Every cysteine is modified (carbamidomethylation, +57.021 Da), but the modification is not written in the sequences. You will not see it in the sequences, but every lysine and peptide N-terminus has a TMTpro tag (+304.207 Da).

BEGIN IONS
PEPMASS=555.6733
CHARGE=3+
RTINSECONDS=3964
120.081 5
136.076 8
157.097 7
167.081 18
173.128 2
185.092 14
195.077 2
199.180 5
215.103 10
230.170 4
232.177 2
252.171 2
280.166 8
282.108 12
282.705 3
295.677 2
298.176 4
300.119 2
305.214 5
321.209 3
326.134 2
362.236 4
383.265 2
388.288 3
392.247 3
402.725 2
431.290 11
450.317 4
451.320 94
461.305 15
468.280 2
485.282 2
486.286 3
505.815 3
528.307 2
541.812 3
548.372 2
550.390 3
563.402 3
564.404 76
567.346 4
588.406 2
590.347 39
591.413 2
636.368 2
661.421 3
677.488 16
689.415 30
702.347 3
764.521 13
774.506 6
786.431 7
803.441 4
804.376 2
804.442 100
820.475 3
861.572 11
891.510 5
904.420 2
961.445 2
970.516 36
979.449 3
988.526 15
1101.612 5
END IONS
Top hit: GVEVDPSLIK
Match probability: 99%
Elemental formula: C63[13C]14H131N13[15N]4O22
Monoisotopic mass: 1664.0006 Da
Matched intensity: 83%
Bond coverage: 9 of 9
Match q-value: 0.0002
Precursor neutral mass: 1663.998 Da
Order not fixed by the main ion series: none
Fragment annotation: PS-CO internal at 157.097; PS-H2O internal at 167.081; PS internal at 185.092; VD internal at 215.103; PSL-H2O internal at 280.166; DPS-H2O internal at 282.108; y2^2 at 282.705; PSL internal at 298.176; DPS internal at 300.119; tag ion at 305.214; b1 at 362.236; y5^2 at 431.290; y1 at 451.320; b2 at 461.305; y2 at 564.404; b3 at 590.347; a4 at 661.421; y3 at 677.488; b4 at 689.415; y4 at 764.521; b5-H2O at 786.431; b5 at 804.442; y5 at 861.572; b7-H2O at 970.516; b7 at 988.526; b8 at 1101.612

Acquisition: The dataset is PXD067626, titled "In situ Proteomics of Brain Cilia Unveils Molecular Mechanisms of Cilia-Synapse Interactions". Material from Mus musculus was analysed. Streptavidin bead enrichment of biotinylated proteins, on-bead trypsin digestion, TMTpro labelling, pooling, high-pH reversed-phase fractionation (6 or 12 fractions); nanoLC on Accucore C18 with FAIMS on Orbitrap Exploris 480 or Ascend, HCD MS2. The sample: extract: streptavidin-enriched biotinylated proteins; fraction: fraction 5. Digested with trypsin. Peptide fragmentation: HCD.